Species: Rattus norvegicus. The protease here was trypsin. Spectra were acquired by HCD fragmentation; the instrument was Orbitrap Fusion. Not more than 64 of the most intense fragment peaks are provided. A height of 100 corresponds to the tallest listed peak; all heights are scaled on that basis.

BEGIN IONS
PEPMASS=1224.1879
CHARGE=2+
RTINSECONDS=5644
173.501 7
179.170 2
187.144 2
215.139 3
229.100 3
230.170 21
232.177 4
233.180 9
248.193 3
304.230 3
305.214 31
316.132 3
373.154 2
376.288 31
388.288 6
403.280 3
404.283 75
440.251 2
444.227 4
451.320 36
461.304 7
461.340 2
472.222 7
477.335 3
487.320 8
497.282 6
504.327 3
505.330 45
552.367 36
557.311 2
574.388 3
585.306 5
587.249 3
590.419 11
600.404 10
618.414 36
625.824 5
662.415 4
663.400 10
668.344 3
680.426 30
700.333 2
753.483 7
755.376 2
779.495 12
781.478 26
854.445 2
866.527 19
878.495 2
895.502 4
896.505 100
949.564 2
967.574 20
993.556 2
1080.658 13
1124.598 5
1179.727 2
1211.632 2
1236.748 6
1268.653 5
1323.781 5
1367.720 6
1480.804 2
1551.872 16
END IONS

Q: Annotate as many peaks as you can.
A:
ion	m/z
y1	451.320
y2	552.367
y3	680.426
y4	779.495
y5	866.527
y6	967.574
y7	1080.658
y8	1179.727
y9	1236.748
y10	1323.781
y12	1551.872
b1	404.283
b2	505.330
b3	618.414
b4	781.478
b5	896.505
b6	993.556
b7	1124.598
b8	1211.632
b9	1268.653
b10	1367.720
b11	1480.804
y3-H2O	662.415
y3-NH3	663.400
y6-H2O	949.564
b2-H2O	487.320
b3-H2O	600.404
b5-H2O	878.495
a1	376.288
a2	477.335
a3	590.419
a4	753.483
TL-CO internal	187.144
TL internal	215.139
PM internal	229.100
PMS internal	316.132
PMSG internal	373.154
PMSGV internal	472.222
PMSGVL internal	585.306
tag ion	305.214

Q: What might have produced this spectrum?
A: [TMTpro]-VTLYDPMSGVLTSVQTK[TMTpro] (99%)

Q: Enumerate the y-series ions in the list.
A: y1, y2, y3, y4, y5, y6, y7, y8, y9, y10 and y12.